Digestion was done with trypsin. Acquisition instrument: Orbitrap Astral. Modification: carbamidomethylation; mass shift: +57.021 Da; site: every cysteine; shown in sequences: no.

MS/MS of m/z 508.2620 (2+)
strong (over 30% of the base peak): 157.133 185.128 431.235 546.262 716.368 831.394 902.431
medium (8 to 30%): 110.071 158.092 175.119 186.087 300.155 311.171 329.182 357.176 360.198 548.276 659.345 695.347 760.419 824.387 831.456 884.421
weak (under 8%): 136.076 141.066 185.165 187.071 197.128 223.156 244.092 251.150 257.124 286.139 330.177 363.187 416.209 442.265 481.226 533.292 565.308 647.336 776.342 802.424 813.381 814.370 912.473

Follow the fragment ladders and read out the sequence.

From precursor m/z 508.2620 and charge 2+, the neutral mass comes to 1014.509 Da.

y series read C-terminus first; origin at water plus a proton (19.018):
y1 175.119: +156.101 = R
y3 360.198: +185.079 = possibly A + N, or G + Q
y4 431.235: +71.037 = A
y5 546.262: +115.027 = D
y6 659.345: +113.083 = L/I
y7 716.368: +57.023 = G
y8 831.394: +115.026 = D
y9 902.431: +71.037 = A
Beyond the last y ion, up to the whole peptide (MH+): 113.09 = L/I

b ladder (N-terminus first), start = proton (1.007):
b2 185.128: +184.121 = possibly A + L/I
b3 300.155: +115.027 = D
b4 357.176: +57.021 = G

Sequence with mass gaps: LADGLDA(185.079 Da)R. Each L may be isoleucine.

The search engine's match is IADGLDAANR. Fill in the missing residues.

185.079 = AN (calculated 185.080)
Whole peptide: calculated 1014.509 Da, measured 1014.509.

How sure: 99%
Matched peaks: y1 175.119; y3 360.198; y4 431.235; y5 546.262; y6 659.345; y6^2+ 330.177; y7 716.368; y8 831.394; y9 902.431; b2 185.128; b3 300.155; b4 357.176; y1-NH3 158.092; y8-H2O 813.381; y8-NH3 814.370; y9-H2O 884.421; a2 157.133; a4 329.182; int. AN 186.087; int. AD 187.071; int. ADG 244.092; int. AAN 257.124; int. DGL 286.139
Probably co-isolated: HLGTVGHEFGASTGR, 3+, precursor 509.25. Ions: b2 251.150; y6 548.276; b6 565.308; y7 695.347; y8 824.387